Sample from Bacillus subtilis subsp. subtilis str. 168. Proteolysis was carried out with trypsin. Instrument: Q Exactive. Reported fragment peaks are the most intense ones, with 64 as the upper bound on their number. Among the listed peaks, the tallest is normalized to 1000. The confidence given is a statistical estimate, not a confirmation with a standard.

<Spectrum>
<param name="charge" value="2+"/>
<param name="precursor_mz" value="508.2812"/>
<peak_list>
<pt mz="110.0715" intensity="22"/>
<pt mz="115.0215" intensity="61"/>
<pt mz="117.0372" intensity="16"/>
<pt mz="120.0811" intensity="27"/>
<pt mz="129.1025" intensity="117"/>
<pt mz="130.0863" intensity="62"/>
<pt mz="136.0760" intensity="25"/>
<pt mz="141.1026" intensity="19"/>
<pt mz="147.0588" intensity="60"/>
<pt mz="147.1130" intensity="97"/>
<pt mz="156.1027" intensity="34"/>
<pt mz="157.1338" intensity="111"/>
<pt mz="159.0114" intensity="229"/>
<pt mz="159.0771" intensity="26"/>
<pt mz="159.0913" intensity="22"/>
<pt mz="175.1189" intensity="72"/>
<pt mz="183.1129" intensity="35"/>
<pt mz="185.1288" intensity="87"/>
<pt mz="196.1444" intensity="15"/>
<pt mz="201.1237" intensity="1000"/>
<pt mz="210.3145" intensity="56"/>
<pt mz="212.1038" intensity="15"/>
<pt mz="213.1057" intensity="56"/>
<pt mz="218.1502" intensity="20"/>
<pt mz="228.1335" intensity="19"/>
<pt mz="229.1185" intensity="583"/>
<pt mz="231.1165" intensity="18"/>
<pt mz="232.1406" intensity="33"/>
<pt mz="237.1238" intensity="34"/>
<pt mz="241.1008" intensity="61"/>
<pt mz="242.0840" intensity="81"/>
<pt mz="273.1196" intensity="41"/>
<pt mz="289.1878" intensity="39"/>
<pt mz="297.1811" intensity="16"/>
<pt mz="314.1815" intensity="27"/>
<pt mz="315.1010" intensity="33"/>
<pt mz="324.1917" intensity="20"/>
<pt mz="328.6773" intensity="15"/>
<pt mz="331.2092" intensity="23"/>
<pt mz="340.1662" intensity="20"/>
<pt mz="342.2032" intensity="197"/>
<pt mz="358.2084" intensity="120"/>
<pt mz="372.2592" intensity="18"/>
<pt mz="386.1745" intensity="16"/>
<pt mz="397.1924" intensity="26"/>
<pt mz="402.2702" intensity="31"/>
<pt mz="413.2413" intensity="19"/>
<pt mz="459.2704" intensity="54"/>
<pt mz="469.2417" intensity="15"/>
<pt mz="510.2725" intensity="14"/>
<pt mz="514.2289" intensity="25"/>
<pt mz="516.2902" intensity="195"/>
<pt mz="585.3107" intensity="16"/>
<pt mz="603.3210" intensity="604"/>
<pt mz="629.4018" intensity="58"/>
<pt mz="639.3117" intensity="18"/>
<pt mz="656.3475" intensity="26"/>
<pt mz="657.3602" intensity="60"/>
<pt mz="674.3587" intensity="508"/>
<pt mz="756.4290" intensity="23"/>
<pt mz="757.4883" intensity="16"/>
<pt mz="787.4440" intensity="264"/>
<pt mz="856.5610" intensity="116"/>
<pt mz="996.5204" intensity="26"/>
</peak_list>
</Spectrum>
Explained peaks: 201.12: a2+, 603.32: y7+, 229.12: b2+, 674.36: y8+, 787.44: y9+, 342.20: b3+, 516.29: y6+, 157.13: int(LA-CO), 185.13: int(LA), 175.12: y1+, 459.27: y5+, 273.12: int(ASGG), 232.14: y2+, 314.18: y3-NH3+, 159.08: int(AS), 656.35: y8-H2O+, 331.21: y3+, 324.19: b3-H2O+, 228.13: int(GAV), 413.24: b4+, 585.31: y7-H2O+, 328.68: y8-H2O++
Sequence: DILASGGAVGR
Confidence in the match: high
Mods: none
Theoretical neutral mass: 1014.5458 Da
Share of listed intensity explained: 68%
Protein match: Endoribonuclease YloC (yloC, O34441)
Neutral mass: 1014.548 Da